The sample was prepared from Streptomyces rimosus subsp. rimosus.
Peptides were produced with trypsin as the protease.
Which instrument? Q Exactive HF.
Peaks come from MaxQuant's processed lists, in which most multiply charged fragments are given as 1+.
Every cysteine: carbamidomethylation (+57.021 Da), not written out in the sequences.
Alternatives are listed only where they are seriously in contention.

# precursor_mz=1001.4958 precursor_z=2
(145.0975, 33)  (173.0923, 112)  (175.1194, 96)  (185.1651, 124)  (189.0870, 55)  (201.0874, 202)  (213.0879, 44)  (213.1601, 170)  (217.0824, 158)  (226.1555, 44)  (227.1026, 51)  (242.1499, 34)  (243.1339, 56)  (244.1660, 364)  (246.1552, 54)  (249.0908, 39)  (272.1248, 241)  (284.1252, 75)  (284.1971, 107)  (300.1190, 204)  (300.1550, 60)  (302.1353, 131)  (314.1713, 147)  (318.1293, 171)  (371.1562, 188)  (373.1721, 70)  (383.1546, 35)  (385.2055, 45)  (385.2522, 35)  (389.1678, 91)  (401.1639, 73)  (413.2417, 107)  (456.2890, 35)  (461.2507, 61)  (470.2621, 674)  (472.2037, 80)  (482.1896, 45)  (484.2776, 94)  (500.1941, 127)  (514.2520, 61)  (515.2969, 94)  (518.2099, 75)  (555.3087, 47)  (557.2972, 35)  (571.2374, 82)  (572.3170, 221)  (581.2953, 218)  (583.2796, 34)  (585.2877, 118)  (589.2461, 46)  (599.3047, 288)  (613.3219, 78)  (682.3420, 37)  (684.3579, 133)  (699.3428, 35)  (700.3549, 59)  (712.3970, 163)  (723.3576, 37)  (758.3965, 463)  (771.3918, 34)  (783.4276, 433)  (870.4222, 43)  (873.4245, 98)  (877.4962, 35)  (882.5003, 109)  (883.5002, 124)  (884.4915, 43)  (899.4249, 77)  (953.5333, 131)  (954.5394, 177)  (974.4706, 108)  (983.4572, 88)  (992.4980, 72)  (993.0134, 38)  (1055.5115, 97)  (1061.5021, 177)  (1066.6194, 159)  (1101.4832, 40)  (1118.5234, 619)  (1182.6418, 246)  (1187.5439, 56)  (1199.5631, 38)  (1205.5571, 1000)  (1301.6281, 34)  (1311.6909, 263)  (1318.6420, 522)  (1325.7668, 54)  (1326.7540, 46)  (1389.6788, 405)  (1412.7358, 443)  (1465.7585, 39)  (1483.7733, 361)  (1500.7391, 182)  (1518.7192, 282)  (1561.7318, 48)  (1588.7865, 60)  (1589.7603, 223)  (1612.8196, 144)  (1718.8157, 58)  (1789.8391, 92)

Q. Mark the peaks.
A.
y1+ +R	175.12
y2+ +A	246.16
y5+ +PTA	515.30
y6+ +G	572.32
y7+ +W	758.40
y8+ +D	873.42
y9+ +T	974.47
y10+ +S	1061.50
y11+ +G	1118.52
y12+ +S	1205.56
y13+ +L	1318.64
y14+ +A	1389.68
y15+ +E	1518.72
y16+ +A	1589.76
y17+ +E	1718.82
y18+ +A	1789.84
b2+ +LV	213.16
b3+ +A	284.20
b4+ +E	413.24
b5+ +A	484.28
b6+ +E	613.32
b7+ +A	684.36
y12-H2O+	1187.54
a2+	185.17
parent-H2O++	992.50
AEA internal	272.12
VAE internal	300.16
EAL internal	314.17

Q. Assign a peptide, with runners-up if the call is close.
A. LVAEAEALSGSTDWGPTAAR - 0.99

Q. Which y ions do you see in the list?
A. y1, y2, y5, y6, y7, y8, y9, y10, y11, y12, y13, y14, y15, y16, y17 and y18.